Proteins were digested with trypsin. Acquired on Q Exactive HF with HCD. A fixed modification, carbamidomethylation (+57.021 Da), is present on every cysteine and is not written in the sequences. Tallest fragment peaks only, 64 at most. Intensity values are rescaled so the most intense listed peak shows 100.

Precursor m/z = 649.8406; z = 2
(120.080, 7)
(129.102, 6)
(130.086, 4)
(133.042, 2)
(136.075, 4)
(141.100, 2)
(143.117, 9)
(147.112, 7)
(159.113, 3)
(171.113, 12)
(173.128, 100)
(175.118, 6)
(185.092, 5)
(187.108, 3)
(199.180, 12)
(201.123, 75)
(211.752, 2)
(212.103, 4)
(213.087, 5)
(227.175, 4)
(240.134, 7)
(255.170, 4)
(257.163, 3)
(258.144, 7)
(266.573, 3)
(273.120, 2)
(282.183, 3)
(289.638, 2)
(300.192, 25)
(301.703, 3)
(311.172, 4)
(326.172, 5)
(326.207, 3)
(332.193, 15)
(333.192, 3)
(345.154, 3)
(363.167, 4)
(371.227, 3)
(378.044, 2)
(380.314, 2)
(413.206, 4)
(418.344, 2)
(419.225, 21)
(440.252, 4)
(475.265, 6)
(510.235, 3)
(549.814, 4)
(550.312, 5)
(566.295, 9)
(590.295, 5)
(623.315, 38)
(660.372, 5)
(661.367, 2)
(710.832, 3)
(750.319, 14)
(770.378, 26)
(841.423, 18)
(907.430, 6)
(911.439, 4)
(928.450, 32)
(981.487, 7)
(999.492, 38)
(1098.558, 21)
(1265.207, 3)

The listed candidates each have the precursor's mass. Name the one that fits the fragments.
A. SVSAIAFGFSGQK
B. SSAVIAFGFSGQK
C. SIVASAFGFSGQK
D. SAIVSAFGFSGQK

C, SIVASAFGFSGQK.

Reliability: 99%
Ions assigned:
173.128: a2
201.123: b2
999.492: y10
623.315: y6
928.450: y9
770.378: y7
300.192: b3
419.225: y4
1098.558: y11
841.423: y8
332.193: y3
171.113: internal VA
566.295: y5
143.117: internal VA-CO
120.080: Imm-F
981.487: y10-H2O
258.144: y2-NH3
147.112: y1
129.102: y1-H2O
440.252: b5-H2O
363.167: internal SAFG
130.086: y1-NH3
257.163: y2-H2O
371.227: b4
282.183: b3-H2O
273.120: internal SGQ